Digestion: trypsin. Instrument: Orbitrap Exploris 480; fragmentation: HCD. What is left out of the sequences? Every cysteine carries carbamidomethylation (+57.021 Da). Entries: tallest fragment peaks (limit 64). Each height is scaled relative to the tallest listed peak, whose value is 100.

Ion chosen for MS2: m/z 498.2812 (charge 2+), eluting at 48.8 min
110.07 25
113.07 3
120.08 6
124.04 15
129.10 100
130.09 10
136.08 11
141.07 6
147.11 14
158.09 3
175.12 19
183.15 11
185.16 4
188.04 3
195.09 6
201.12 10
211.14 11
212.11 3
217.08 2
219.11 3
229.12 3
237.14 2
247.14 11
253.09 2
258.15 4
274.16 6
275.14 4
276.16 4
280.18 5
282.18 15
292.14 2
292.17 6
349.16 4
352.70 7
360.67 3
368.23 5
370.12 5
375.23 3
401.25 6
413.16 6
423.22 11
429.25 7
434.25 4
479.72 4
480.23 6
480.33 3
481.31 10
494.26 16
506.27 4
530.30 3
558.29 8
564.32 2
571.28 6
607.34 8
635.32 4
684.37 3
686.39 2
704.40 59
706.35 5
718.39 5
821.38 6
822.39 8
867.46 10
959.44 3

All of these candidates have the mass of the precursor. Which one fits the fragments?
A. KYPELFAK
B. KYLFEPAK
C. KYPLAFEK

Selected: C, KYPLAFEK. In terms of matched b and y ions, the counts are 6 for A, 5 for B and 9 for C.

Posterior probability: 0.99
Identified fragments:
147.11,y1
276.16,y2
423.22,y3
494.26,y4
607.34,y5
704.40,y6
352.70,y6 2+
867.46,y7
292.17,b2
129.10,y1-H2O
130.09,y1-NH3
258.15,y2-H2O
686.39,y6-H2O
274.16,b2-H2O
275.14,b2-NH3
282.18,PLA internal
429.25,PLAF internal
558.29,PLAFE internal
120.08,immonium F
136.08,immonium Y